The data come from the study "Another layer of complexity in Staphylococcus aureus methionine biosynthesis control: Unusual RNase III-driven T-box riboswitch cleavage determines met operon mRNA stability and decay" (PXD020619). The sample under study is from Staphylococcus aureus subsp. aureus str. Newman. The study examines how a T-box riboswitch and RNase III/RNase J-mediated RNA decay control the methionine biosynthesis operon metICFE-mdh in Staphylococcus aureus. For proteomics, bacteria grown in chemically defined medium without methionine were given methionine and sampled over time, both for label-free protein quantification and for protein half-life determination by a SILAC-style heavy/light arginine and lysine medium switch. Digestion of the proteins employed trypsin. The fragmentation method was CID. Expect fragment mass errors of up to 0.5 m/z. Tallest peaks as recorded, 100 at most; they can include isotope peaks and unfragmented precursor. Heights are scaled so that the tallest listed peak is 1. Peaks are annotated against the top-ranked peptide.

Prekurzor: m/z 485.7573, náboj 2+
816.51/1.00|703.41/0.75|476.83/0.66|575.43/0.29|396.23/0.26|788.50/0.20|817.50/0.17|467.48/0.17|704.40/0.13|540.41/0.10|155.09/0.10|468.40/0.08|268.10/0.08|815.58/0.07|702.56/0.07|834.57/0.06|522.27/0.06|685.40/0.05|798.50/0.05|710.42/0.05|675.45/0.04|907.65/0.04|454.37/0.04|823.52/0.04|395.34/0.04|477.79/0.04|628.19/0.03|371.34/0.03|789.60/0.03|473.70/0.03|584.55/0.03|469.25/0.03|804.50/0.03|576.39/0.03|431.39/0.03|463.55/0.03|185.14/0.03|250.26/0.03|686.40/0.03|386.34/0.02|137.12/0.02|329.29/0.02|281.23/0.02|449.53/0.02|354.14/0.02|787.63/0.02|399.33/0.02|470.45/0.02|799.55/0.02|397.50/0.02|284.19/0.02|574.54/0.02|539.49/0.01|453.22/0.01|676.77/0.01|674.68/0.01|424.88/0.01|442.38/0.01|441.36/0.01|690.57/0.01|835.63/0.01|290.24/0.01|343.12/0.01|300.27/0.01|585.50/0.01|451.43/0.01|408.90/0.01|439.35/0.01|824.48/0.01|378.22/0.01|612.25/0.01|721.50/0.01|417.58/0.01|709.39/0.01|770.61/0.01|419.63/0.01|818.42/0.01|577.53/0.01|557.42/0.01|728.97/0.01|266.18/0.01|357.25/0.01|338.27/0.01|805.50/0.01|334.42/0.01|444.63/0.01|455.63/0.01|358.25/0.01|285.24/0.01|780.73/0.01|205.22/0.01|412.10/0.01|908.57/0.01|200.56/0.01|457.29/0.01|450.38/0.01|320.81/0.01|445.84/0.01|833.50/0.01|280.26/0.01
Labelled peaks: y1 (155.09); y3 (431.39); y5 (575.43); y7 (804.50); b2 (281.23); b3 (396.23); b5 (540.41); b6 (703.41); b7 (816.51); y1-H2O (137.12); y2-H2O (250.26); b5-H2O (522.27); b6-H2O (685.40); b7-H2O (798.50); a6 (675.45); a7 (788.50); precursor-H2O(2+) (476.83); y5 M+1 (576.39); b6 M+1 (704.40); b7-H2O M+1 (799.55); y7 M+1 (805.50); b7 M+1 (817.50)
Top hit: R[Label:13C(6)15N(4)]NDGSYIK[Label:13C(6)15N(2)]
Confidence in the match: very strong
Molecular formula: C28[13C]12H65N7[15N]6O14 | Calculated monoisotopic mass: 969.4999 Da | Bond coverage: 6 of 7 | Protein: Large ribosomal subunit protein uL14 (rplN, A6QJ82) | Neutral mass: 969.500 Da